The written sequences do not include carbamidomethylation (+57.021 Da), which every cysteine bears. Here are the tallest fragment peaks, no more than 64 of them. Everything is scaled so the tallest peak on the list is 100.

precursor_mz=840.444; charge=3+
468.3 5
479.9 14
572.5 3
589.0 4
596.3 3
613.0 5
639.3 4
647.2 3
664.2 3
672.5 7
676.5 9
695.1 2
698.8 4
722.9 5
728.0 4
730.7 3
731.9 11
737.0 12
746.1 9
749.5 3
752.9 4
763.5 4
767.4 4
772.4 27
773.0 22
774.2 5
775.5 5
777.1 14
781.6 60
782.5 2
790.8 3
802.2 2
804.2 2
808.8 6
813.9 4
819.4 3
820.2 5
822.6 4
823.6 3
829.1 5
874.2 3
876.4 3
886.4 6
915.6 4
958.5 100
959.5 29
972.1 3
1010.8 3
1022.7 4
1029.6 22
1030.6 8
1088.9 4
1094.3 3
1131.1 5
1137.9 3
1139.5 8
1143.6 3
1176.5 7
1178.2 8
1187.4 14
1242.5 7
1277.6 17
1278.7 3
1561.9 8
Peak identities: 479.9 y9^2 | 572.5 b11^2 | 639.3 y12^2 | 647.2 b6 | 672.5 b13^2 | 676.5 y6 | 737.0 b14-H2O^2 | 746.1 b14^2 | 772.4 y7-H2O or b15-H2O^2 | 775.5 b7 | 781.6 b15^2 | 958.5 y9 | 959.5 y9+i | 972.1 b19^2 | 1022.7 b20^2 | 1029.6 y10 | 1030.6 y10+i | 1143.6 b11 | 1176.5 y11 | 1178.2 b23-H2O^2 | 1187.4 b23^2 | 1277.6 y12 | 1278.7 y12+i | 1561.9 b15
Putative peptide: VE[Methyl]TGVM[Oxidation]KPGDVVTFAPANVTTEVK
Reliability: 85%
Elemental formula: C111H183N27O37S
Calculated mass: 2518.2989 Da
Order not shown by the fragments: V1-M6, P8-V11, P16-N18, T21-V23

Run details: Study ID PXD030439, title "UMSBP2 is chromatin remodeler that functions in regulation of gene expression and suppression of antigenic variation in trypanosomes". The sample originates from Trypanosoma brucei. Conditions of this sample: material: cell lysate; treatment: affinity pull-down with TbUMSBP2 bait; extract: high-salt eluate, SDS-PAGE gel band, tryptic digest. Enzyme used for proteolysis: trypsin. The mass spectrometer used was LTQ Orbitrap, with CID as the fragmentation method. Fragments were measured at unit resolution, so match them within 0.5 m/z.